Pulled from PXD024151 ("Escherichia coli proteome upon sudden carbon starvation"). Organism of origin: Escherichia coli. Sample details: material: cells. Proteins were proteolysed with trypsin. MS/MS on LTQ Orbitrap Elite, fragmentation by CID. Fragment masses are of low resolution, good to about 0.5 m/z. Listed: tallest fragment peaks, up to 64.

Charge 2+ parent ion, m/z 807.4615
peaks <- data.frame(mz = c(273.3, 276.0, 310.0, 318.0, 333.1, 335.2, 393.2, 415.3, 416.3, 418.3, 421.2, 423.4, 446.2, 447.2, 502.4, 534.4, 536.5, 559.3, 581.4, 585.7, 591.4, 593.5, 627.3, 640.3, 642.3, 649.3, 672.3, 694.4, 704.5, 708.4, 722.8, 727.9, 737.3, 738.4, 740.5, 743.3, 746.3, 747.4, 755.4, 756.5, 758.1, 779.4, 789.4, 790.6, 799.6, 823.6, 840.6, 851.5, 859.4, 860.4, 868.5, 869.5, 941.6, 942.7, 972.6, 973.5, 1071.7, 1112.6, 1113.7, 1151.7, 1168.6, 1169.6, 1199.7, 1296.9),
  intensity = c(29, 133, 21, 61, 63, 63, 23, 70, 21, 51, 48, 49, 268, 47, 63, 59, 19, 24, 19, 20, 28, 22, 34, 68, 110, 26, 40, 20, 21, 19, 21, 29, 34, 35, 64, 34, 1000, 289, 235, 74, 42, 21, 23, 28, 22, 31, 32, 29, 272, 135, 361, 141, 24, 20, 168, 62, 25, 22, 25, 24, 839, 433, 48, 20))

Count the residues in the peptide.
Number of residues: 15.

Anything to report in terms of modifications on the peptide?
No.

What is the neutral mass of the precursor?
Computed: 1612.908 Da. Method: (m/z − 1.00728) × 2.

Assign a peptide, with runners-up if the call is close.
LGFQPVLLPFSPNGK
Probability correct: 99%

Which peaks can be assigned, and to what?
y4 = 415.3, y4 M+1 = 416.3, a4 = 418.3, b4 = 446.2, b4 M+1 = 447.2, b6 = 642.3, y6 = 649.3, b7-18 = 737.3, b7-17 = 738.4, y7 = 746.3, y7 M+1 = 747.4, b7 = 755.4, b7 M+1 = 756.5, b8-17 = 851.5, y8 = 859.4, y8 M+1 = 860.4, b8 = 868.5, b8 M+1 = 869.5, y9 = 972.6, y9 M+1 = 973.5, y10 = 1071.7, b10 = 1112.6, y11-17 = 1151.7, y11 = 1168.6, y11 M+1 = 1169.6, b11 = 1199.7

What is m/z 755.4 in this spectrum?
The peak at m/z 755.4 comes from b7, that is, the first 7 residues (LGFQPVL), charge 1+.